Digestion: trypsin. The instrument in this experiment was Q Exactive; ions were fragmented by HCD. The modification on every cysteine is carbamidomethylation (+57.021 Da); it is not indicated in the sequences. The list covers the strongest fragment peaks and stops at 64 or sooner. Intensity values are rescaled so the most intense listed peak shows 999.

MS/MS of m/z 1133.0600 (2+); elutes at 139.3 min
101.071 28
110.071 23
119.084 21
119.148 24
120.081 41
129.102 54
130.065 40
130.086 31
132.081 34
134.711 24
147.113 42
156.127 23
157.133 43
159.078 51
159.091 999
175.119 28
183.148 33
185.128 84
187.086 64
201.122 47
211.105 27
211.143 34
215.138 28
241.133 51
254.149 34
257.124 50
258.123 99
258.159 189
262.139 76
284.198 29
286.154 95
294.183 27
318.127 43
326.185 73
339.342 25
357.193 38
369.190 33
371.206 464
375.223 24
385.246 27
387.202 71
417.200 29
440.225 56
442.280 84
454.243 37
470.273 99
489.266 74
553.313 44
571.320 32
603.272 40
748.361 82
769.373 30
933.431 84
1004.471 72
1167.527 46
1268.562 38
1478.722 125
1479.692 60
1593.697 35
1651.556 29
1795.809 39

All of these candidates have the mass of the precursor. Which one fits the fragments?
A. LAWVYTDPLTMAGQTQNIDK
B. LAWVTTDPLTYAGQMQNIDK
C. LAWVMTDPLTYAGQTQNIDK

Which one? B, LAWVTTDPLTYAGQMQNIDK. Matched b and y ion counts: 7 for A, 13 for B and 7 for C.

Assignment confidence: firm
Fragment assignments:
147.113: y1
262.139: y2
375.223: y3
489.266: y4
748.361: y6
933.431: y8
1004.471: y9
1167.527: y10
1268.562: y11
1478.722: y13
1795.809: y16
185.128: b2
371.206: b3
470.273: b4
571.320: b5
129.102: y1-H2O
130.086: y1-NH3
553.313: b5-H2O
769.373: b7-H2O
157.133: a2
442.280: a4
183.148: internal PL-CO
201.122: internal VT
211.143: internal PL
215.138: internal LT
257.124: internal AGQ
258.123: internal AW
258.159: internal WV-CO
286.154: internal WV
318.127: internal TTD
357.193: internal AWV
369.190: internal WVT-H2O
387.202: internal WVT
101.071: immonium Q
159.091: immonium W